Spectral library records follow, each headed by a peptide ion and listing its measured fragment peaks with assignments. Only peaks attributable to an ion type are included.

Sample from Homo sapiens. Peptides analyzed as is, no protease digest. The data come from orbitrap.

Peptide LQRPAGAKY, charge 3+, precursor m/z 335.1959
70.066 8 imm(P)
84.045 2 imm(Q-NH3)
84.082 27 imm(K-NH3)
86.097 100 imm(L/I)
101.071 1 imm(Q)
101.108 1 imm(K)
112.087 2 imm(R-NH3)
136.076 26 imm(Y)
182.082 12 y1+
293.150 1 y2-NH3+
297.156 2 internal PAGA
310.176 5 y2+
381.216 2 y3+
381.719 2 y7++
398.251 1 b3+
453.257 5 internal QRPA
606.324 2 y6+
873.463 8 y8-NH3+
890.483 7 y8+
Confidence: near certain

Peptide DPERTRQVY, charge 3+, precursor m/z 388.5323
84.043 3 imm(E-H2O)
102.056 4 imm(E)
112.087 2 imm(R-NH3)
136.076 52 imm(Y)
182.081 20 y1+
185.092 2 a2+
213.086 2 b2+
411.732 3 y6++
482.751 3 b8-H2O++
498.231 2 b4+
738.349 2 b6-NH3+
755.380 31 b6+
954.508 100 a8+
965.473 5 b8-NH3+
982.502 16 b8+
1163.576 16 precursor+
Confidence: near certain

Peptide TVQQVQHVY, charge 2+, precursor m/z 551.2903
84.045 12 imm(Q-NH3)
101.072 27 imm(Q)
110.072 12 imm(H)
136.076 8 imm(Y)
173.129 100 a2+
182.082 9 y1+
201.124 24 b2+
281.152 4 y2+
329.184 7 b3+
365.193 8 internal VQH
418.210 15 y3+
464.265 3 internal VQHV
528.261 4 y4-H2O+
529.248 4 y4-NH3+
546.271 5 y4+
645.335 7 y5+
756.381 4 y6-NH3+
773.401 5 y6+
884.432 16 y7-NH3+
901.461 7 y7+
Confidence: near certain

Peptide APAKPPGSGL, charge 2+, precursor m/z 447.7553
70.066 49 imm(P)
84.081 9 imm(K-NH3)
86.097 47 imm(L/I)
132.102 10 y1+
141.102 28 a2+
169.097 19 b2+
189.123 9 y2+
200.138 2 internal AK
240.133 5 b3+
297.191 4 internal PAK
430.227 4 y5+
527.282 50 y6+
655.382 17 y7+
726.415 29 y8+
763.403 2 b9+
805.452 9 y9-H2O+
823.456 100 y9+
Confidence: near certain

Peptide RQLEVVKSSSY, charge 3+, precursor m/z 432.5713
102.056 23 imm(E)
112.088 5 imm(R-NH3)
136.076 100 imm(Y)
147.077 3 internal SS-CO
157.061 3 internal SS-H2O
175.072 3 internal SS
182.082 52 y1+
228.171 7 internal VK
251.104 3 y2-H2O+
257.175 3 a2+
269.113 7 y2+
285.167 28 b2+
315.204 3 internal VKS
381.227 3 b3-NH3+
390.199 4 internal KSSS
398.252 40 b3+
470.784 2 b8++
499.299 15 a4+
510.272 2 b4-NH3+
527.295 76 b4+
553.264 3 y5-H2O+
571.272 25 y5+
598.366 11 a5+
626.363 41 b5+
670.339 21 y6+
697.438 22 a6+
707.426 2 b6-H2O+
725.432 43 b6+
769.411 8 y7+
853.522 3 b7+
922.553 11 b8-H2O+
1295.700 37 precursor+
Confidence: near certain

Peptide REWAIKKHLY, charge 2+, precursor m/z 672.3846
110.072 20 imm(H)
112.087 1 imm(R-NH3)
136.076 7 imm(Y)
182.082 6 y1+
223.156 9 internal HL-CO
251.151 22 internal HL
266.162 2 internal KH
286.152 2 b2+
295.165 5 y2+
379.248 2 internal KHL
432.226 20 y3+
507.344 3 internal IKKH
516.798 1 b8-NH3++
543.268 2 b4+
560.322 4 y4+
628.358 3 a5+
656.350 10 b5+
663.873 1 precursor-NH3++
688.410 2 y5+
767.422 1 b6-NH3+
784.448 21 b6+
894.541 3 b7-H2O+
895.523 3 b7-NH3+
912.545 52 b7+
1021.607 5 a8+
1031.592 40 b8-H2O+
1049.609 17 b8+
1134.690 15 a9+
1144.677 17 b9-H2O+
1162.686 46 b9+
1343.758 100 precursor+
Confidence: near certain